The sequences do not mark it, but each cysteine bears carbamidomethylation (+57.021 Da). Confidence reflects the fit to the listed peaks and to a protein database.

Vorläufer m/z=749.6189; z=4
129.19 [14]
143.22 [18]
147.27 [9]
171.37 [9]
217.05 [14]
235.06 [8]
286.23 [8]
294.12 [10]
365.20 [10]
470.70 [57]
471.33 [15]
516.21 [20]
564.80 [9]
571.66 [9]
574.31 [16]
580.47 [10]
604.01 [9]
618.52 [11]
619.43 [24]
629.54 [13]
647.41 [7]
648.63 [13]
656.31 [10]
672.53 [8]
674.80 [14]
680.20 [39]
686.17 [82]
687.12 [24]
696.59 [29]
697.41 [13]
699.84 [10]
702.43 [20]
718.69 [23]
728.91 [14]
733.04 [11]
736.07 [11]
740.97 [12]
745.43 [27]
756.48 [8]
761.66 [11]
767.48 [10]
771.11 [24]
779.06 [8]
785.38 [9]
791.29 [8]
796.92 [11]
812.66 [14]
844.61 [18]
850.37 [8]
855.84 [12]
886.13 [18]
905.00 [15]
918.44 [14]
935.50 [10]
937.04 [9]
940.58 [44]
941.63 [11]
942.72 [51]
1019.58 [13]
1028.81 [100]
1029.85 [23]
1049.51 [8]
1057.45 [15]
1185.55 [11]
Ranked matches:
  GLDFKTEEEVVRHPTDSDPFSMLAFK (confident, 99%)
Elemental formula: C134H203N33O43S
Calculated mass: 2994.4433 Da
Mass error: +1.1 ppm
Matched intensity: 52%
Bond coverage: 13 of 25
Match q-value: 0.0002
Protein match: Elongation factor G (fusA, A9W4P8)
Species: Methylorubrum extorquens
Order taken from the database: G1-L2, F4-K5, V10-R12, P14-T15, D16-D18, P19-L23
Fragment matches: 147.27 -> y1 | 294.12 -> y2 | 365.20 -> y3 | 940.58 -> y8 | 470.70 -> y8++ | 629.54 -> y11++ | 796.92 -> y14++ | 779.06 -> y20+++ | 812.66 -> y21+++ | 942.72 -> y24+++ | 286.23 -> b3 | 791.29 -> b7 | 1049.51 -> b9 | 702.43 -> b12++ | 771.11 -> b13++ | 580.47 -> b15+++ | 1028.81 -> b18++ | 686.17 -> b18+++ | 129.19 -> y1-H2O | 1019.58 -> b18-H2O++ | 680.20 -> y12++ or b18-H2O+++ | 745.43 -> precursor-H2O++++ | 941.63 -> y8 isotope

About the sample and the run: This sample is of Methylorubrum extorquens PA1 origin. The sample: strain: PA1; material: bacterial cells. The proteins underwent trypsin digestion. Which instrument and fragmentation? Orbitrap Fusion and HCD. Fragment tolerance: 0.5 m/z.